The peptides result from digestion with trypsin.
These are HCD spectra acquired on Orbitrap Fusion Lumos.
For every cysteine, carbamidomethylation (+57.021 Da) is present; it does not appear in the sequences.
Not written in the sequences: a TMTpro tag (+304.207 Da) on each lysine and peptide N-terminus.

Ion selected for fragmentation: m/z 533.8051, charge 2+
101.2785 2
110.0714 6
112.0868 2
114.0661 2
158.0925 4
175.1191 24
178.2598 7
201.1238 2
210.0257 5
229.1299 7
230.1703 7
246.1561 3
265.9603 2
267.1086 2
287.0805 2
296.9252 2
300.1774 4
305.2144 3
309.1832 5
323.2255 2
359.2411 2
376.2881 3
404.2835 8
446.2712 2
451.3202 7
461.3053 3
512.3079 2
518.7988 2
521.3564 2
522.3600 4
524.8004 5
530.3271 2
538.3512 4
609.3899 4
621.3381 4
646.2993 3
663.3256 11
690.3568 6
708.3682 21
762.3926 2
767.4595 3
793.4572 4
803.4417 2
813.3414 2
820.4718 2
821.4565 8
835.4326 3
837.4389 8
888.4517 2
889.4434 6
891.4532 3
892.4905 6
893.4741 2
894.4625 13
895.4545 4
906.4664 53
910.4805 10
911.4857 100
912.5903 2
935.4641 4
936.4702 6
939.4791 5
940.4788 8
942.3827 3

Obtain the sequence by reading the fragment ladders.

Precursor record: m/z 533.8051 | charge 2+ | neutral mass 1065.596 Da.

From a start of water plus a proton (19.018), the y ions read from the C-terminal end:
y1 175.1191: +156.1013 = R
y2 246.1561: +71.0370 = A
y3 359.2411: +113.0850 = L/I
y4 446.2712: +87.0301 = S
y6 663.3256: +217.0544 = a mass that would fit C(+57.02) + G
Step from the final y ion to the whole peptide (MH+): 403.28 = V with the terminal +304.21

b ladder, starting at 1.007 for a proton, read from the N-terminus:
b1 404.2835: +403.2762 = V with the terminal +304.21
b2 461.3053: +57.0218 = G
b3 621.3381: +160.0328 = C(+57.02)
b4 708.3682: +87.0301 = S
b5 821.4565: +113.0883 = L/I
b6 892.4905: +71.0340 = A
Interval from the last b ion to the full peptide (MH+ less H2O): 156.10 = R

Match = VGCSIAR, mass (calc.) = 1065.593 Da. Telling L from I takes more than these masses.

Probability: 0.99
Explained peaks: y1+ 175.12; y2+ 246.16; y3+ 359.24; y4+ 446.27; y6+ 663.33; b1+ 404.28; b2+ 461.31; b3+ 621.34; b4+ 708.37; b5+ 821.46; b6+ 892.49; y1-NH3+ 158.09; y2-NH3+ 229.13; y6-NH3+ 646.30; b4-H2O+ 690.36; b5-H2O+ 803.44; a1+ 376.29; a5+ 793.46; prec-H2O++ 524.80; imm(R-NH3) 112.09; intact tag 305.21